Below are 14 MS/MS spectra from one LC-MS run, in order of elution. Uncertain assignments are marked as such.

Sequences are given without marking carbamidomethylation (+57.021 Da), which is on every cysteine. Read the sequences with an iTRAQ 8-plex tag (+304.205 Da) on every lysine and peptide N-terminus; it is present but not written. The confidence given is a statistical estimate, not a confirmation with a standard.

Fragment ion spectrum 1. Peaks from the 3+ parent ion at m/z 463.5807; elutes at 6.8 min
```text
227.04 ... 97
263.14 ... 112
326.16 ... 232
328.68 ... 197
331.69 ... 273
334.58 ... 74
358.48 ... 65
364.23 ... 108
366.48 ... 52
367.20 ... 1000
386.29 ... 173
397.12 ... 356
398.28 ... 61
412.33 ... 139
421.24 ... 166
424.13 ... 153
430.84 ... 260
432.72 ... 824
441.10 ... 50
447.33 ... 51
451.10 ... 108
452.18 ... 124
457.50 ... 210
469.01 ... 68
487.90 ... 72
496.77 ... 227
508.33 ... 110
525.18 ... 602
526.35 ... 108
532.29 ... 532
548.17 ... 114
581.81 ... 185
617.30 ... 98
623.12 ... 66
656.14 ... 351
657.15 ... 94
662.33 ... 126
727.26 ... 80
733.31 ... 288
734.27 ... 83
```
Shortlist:
- TAANAMQAVAH (prob. 0.99)
Peak assignments: 227.04 = y2; 263.14 = y5^2; 326.16 = y3; 328.68 = y6^2; 364.23 = y7^2; 367.20 = b5^2; 397.12 = y4; 398.28 = y4+i; 421.24 = y8^2; 432.72 = b6^2; 457.50 = p-H2O^3; 487.90 = b7-H2O^2; 496.77 = b7^2; 525.18 = y5; 526.35 = y5+i; 532.29 = b8^2; 548.17 = b3; 581.81 = b9^2; 617.30 = b10^2; 656.14 = y6; 657.15 = y6+i; 662.33 = b4; 727.26 = y7; 733.31 = b5; 734.27 = b5+i

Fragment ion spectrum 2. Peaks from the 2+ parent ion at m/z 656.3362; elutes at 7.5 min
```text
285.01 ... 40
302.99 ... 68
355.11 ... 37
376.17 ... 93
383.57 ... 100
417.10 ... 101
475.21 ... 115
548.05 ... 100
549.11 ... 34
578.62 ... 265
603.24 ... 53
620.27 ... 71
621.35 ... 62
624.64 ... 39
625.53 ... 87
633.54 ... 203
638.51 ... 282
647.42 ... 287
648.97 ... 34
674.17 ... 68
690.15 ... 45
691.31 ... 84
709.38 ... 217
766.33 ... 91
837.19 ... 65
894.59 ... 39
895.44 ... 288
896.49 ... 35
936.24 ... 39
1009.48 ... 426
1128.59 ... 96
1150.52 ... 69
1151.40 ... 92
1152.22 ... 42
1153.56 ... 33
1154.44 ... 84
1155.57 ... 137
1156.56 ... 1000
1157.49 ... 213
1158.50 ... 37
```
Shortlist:
- AVYAGENFH (prob. 0.99)
Peak assignments: 285.01 = y2-H2O; 302.99 = y2; 376.17 = b1; 417.10 = y3; 475.21 = b2; 603.24 = y5; 620.27 = b3-H2O; 638.51 = b3; 647.42 = p-H2O^2; 674.17 = y6; 691.31 = b4-H2O; 709.38 = b4; 766.33 = b5; 837.19 = y7; 895.44 = b6; 896.49 = b6+i; 936.24 = y8; 1009.48 = b7; 1156.56 = b8; 1157.49 = b8+i

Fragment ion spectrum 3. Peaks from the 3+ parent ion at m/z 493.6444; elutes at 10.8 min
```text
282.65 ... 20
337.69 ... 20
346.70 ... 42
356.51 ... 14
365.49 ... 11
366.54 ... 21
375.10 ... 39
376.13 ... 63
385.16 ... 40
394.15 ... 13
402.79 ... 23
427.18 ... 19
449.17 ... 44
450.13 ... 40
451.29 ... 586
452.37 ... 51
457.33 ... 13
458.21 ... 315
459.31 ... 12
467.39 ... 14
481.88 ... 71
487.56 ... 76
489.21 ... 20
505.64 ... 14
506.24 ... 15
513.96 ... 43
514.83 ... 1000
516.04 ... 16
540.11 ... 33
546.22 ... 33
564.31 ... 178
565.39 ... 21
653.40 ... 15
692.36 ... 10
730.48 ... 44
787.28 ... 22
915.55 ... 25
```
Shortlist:
- AIGPSGQLK (prob. 0.99)
Peak assignments: 282.65 = y2^2; 346.70 = y3^2; 375.10 = y4^2; 376.13 = b1; 385.16 = b6-H2O^2; 449.17 = b7-H2O^2; 451.29 = y1; 452.37 = y1+i; 458.21 = b7^2; 489.21 = b2; 514.83 = b8^2; 546.22 = b3; 564.31 = y2; 565.39 = y2+i; 730.48 = b5; 787.28 = b6

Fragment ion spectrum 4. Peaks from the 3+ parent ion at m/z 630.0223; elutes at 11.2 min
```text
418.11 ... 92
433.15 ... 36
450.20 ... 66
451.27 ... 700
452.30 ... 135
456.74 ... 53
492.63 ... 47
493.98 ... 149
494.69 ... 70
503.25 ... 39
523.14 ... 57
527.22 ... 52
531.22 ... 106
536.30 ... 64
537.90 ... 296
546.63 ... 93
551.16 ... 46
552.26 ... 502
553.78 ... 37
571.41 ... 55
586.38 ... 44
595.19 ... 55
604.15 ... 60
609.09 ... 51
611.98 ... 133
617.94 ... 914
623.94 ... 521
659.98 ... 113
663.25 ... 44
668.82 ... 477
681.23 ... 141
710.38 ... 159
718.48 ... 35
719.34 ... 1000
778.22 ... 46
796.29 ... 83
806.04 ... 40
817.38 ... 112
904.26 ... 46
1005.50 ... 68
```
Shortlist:
- ILTGQSTSDETK (prob. 0.99)
Peak assignments: 418.11 = b1; 451.27 = y1; 452.30 = y1+i; 492.63 = y6^2; 531.22 = b2; 536.30 = y7^2; 537.90 = b8-H2O^2; 546.63 = b8^2; 552.26 = y2; 595.19 = b9-H2O^2; 623.94 = p-H2O^3; 659.98 = b10-H2O^2; 663.25 = y3-H2O; 668.82 = b10^2; 681.23 = y3; 710.38 = b11-H2O^2; 719.34 = b11^2; 778.22 = y4-H2O; 796.29 = y4; 817.38 = b5; 1005.50 = b7

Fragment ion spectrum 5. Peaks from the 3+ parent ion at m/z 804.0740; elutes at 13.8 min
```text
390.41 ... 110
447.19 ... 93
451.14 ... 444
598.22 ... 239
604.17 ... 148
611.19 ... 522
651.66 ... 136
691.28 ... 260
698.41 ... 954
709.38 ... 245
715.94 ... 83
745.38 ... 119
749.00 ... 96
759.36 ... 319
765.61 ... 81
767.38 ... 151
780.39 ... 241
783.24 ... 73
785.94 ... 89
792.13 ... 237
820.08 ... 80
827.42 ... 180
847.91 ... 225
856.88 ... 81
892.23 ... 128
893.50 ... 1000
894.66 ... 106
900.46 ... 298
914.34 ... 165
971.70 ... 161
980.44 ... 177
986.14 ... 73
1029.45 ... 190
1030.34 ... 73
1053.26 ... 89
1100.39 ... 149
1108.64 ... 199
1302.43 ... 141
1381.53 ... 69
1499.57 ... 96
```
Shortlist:
- QYIAISQSDADSESCK (prob. 0.99)
Peak assignments: 447.19 = b5^2; 451.14 = y1; 598.22 = b8^2; 611.19 = y2; 651.66 = y9^2; 691.28 = b10^2 or b3-H2O; 698.41 = y3; 709.38 = b3; 715.94 = y10^2; 749.00 = b11^2; 759.36 = y11^2; 780.39 = b4; 783.24 = b12-H2O^2; 827.42 = y4; 847.91 = b13-H2O^2; 856.88 = b13^2; 893.50 = b5; 894.66 = b5+i; 900.46 = b14^2; 914.34 = y5; 980.44 = b6 or b15^2; 1029.45 = y6; 1030.34 = y6+i; 1100.39 = y7; 1108.64 = b7; 1302.43 = y9; 1381.53 = b10; 1499.57 = y11-H2O

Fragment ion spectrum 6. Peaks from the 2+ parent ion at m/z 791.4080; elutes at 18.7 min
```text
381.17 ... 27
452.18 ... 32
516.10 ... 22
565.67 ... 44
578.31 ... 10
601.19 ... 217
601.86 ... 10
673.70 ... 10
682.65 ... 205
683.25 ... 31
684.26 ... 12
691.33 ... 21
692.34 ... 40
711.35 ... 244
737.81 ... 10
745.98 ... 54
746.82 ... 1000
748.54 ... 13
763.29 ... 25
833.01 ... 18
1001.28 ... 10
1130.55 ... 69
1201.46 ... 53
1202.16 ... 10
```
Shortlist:
- SINPDEAVAYGAA (prob. 0.60)
- another sequence or form (prob. 0.40)
Peak assignments: 381.17 = y4; 452.18 = y5; 601.19 = b3-H2O; 1130.55 = b8; 1201.46 = b9

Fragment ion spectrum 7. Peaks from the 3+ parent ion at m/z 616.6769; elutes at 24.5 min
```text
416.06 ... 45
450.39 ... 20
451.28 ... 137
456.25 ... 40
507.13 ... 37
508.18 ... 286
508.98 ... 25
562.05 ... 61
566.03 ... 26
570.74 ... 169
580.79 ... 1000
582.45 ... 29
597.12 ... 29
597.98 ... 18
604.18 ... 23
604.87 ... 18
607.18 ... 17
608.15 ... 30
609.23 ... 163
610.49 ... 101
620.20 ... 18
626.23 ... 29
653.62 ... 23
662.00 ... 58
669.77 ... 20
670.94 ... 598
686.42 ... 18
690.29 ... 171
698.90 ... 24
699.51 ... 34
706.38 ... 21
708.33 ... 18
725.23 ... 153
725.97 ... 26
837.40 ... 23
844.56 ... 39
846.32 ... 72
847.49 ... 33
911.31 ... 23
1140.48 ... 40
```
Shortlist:
- SYAVWNDVTGK (prob. 0.99)
Peak assignments: 451.28 = y1; 456.25 = b5^2; 508.18 = y2; 570.74 = b7^2; 608.15 = b3-H2O; 609.23 = y3; 610.49 = p-H2O^3; 626.23 = b3; 670.94 = b9^2; 690.29 = y4-H2O or b10-H2O^2; 708.33 = y4; 725.23 = b4; 911.31 = b5; 1140.48 = b7

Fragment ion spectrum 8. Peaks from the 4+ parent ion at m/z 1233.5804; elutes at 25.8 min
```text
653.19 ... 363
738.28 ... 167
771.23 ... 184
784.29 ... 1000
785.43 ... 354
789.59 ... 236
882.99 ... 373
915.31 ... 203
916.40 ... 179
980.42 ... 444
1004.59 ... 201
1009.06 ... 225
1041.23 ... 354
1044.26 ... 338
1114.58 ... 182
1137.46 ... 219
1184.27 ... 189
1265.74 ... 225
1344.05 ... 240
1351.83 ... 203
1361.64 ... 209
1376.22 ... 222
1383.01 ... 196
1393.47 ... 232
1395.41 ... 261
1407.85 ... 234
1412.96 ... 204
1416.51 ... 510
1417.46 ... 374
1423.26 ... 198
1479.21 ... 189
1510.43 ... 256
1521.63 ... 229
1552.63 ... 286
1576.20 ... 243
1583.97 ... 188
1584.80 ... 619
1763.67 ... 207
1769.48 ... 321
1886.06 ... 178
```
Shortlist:
- SNFMPQQQQQGGQPLIMNDQQQPVMSEQQQQQQQQ(+0.98)QQQQ with an M+1 precursor (prob. 0.10)
- SNFMPQQQQQGGQPLIMN(+0.98)DQQQPVMSEQQQQQQQQQQQQ with an M+1 precursor (prob. 0.10)
- SNFMPQQQQQGGQPLIMNDQQQPVMSEQQQQQQQQQ(+0.98)QQQ with an M+1 precursor (prob. 0.10)
- SNFMPQQQQQGGQPLIMNDQQQPVMSEQQQQQQQQQQQ(+0.98)Q with an M+1 precursor (prob. 0.10)
- another sequence or form (prob. 0.60)
Peak assignments (best match): 653.19 = b3; 771.23 = y6-NH3; 784.29 = b4; 785.43 = b4+i; 1044.26 = y8; 1137.46 = b7; 1265.74 = b8; 1351.83 = b21^2; 1393.47 = b9; 1416.51 = b22^2; 1521.63 = b10; 1763.67 = b13

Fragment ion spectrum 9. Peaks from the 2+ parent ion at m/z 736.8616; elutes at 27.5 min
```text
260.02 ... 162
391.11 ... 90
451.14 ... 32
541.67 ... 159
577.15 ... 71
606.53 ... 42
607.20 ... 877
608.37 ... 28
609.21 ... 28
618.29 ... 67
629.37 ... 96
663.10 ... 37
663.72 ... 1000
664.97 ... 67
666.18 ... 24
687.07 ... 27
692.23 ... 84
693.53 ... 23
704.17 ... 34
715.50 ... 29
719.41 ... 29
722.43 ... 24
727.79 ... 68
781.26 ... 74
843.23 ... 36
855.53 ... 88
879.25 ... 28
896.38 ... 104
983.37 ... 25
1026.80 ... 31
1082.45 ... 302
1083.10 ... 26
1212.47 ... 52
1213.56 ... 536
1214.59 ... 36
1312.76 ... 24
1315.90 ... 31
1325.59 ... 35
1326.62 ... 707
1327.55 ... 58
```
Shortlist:
- NAQYDWMLQ (prob. 0.99)
Peak assignments: 260.02 = y2; 391.11 = y3; 577.15 = y4; 618.29 = b3; 692.23 = y5; 727.79 = p-H2O^2; 781.26 = b4; 879.25 = b5-NH3; 896.38 = b5; 983.37 = y7; 1082.45 = b6; 1213.56 = b7; 1214.59 = b7+i; 1326.62 = b8; 1327.55 = b8+i

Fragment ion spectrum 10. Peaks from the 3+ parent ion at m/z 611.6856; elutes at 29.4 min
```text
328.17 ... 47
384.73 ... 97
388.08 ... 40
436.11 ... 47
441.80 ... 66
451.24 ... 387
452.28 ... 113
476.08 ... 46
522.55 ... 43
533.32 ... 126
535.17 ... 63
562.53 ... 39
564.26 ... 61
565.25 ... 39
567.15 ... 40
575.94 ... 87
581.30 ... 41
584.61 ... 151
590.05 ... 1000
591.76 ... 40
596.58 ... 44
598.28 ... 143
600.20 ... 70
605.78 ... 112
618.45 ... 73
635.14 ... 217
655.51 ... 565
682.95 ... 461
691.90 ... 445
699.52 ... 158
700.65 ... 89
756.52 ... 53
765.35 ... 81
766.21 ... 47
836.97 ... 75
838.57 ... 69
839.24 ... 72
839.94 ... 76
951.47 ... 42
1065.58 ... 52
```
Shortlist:
- SFLLGENIGM(+15.99)K (prob. 0.99)
Peak assignments: 328.17 = y3^2; 384.73 = y4^2; 441.80 = y5^2; 451.24 = y1; 452.28 = y1+i; 533.32 = b7^2; 590.05 = b8^2; 598.28 = y2; 605.78 = p-H2O^3; 618.45 = b9^2; 655.51 = y3; 682.95 = b10-H2O^2; 691.90 = b10^2; 765.35 = b4; 766.21 = b4+i; 951.47 = b6; 1065.58 = b7

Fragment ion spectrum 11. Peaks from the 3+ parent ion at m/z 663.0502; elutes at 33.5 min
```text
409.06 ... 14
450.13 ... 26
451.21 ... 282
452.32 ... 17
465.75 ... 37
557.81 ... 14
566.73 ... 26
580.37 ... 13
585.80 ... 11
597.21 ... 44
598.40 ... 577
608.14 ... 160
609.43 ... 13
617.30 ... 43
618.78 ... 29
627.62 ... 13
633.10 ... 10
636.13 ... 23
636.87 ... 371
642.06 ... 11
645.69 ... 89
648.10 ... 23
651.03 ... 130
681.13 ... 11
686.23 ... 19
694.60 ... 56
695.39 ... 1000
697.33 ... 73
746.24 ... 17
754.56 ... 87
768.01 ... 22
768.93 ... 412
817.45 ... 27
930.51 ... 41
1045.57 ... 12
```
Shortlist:
- NVDIAIDSTGVFK (prob. 0.99)
Peak assignments: 451.21 = y1; 452.32 = y1+i; 465.75 = b6^2; 566.73 = b8^2; 598.40 = y2; 608.14 = b9-H2O^2; 617.30 = b9^2; 636.87 = b10-H2O^2; 645.69 = b10^2; 695.39 = b11^2; 697.33 = y3; 754.56 = y4; 768.93 = b12^2; 817.45 = b5; 930.51 = b6; 1045.57 = b7

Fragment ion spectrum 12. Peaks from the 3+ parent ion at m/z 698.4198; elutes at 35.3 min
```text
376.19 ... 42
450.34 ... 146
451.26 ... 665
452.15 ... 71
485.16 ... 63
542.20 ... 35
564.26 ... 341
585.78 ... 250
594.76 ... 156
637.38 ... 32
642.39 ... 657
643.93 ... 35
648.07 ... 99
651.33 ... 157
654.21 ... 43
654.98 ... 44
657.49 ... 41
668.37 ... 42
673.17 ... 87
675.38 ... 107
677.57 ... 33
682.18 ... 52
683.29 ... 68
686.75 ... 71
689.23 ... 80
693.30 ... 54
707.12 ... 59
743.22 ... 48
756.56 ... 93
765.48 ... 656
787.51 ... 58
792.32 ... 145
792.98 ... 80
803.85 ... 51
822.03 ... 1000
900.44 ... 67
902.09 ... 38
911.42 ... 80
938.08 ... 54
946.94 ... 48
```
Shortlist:
- PTAVNLSNSLVEIK (prob. 0.99)
Peak assignments: 451.26 = y1; 452.15 = y1+i; 564.26 = y2; 585.78 = b9-H2O^2; 594.76 = b9^2; 642.39 = b10-H2O^2; 651.33 = b10^2; 673.17 = b4; 675.38 = y3-H2O; 693.30 = y3; 756.56 = b12-H2O^2; 765.48 = b12^2; 792.32 = y4; 822.03 = b13^2; 900.44 = b6

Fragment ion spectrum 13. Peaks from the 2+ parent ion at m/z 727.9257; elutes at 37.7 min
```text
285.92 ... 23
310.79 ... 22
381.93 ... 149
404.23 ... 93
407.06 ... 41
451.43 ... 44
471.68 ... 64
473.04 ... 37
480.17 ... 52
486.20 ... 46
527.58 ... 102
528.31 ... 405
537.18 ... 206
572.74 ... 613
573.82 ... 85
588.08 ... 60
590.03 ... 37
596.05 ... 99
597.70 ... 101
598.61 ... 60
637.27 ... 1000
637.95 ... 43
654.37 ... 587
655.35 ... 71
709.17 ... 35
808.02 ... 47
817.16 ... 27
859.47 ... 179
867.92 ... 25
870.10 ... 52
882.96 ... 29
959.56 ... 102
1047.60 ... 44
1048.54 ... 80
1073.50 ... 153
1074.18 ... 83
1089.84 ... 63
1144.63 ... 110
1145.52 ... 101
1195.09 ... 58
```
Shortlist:
- VALTGLTIAEY (prob. 0.85)
- another sequence or form (prob. 0.15)
Peak assignments: 381.93 = y3; 404.23 = b1; 588.08 = b3; 596.05 = y5; 709.17 = y6; 859.47 = b6; 1073.50 = b8; 1144.63 = b9

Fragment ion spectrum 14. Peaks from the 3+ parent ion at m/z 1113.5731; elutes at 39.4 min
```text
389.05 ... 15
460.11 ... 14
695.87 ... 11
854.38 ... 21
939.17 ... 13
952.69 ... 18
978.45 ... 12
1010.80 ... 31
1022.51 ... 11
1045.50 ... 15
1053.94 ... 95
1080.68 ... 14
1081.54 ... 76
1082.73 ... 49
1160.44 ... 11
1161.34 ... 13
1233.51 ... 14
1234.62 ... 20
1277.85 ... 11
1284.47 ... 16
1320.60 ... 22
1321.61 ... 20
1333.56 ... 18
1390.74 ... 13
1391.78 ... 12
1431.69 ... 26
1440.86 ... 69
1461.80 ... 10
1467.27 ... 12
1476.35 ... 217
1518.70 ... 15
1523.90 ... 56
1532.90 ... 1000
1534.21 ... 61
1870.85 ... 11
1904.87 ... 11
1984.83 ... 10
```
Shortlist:
- EASYVNIPVIALTDLDSPSEFVDVAIPC (prob. 0.90)
Peak assignments: 460.11 = y4; 854.38 = b5; 1053.94 = b17^2; 1081.54 = b7; 1082.73 = b7+i; 1233.51 = y11; 1320.60 = y12; 1321.61 = y12+i; 1390.74 = b10; 1391.78 = b10+i; 1461.80 = b11

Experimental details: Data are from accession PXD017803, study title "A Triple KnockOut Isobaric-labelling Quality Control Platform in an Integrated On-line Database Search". The sample was taken from Saccharomyces cerevisiae. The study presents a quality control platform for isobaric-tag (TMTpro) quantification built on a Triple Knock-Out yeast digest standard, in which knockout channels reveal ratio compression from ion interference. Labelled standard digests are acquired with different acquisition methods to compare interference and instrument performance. Yeast digests labelled with TMTpro following the SL-TMT protocol; analysed on Orbitrap Fusion/Fusion Lumos by real-time search SPS-MS3 or high-resolution MS2. The digest was prepared with trypsin. Fragmentation was done with CID. Expect fragment mass errors of up to 0.5 m/z.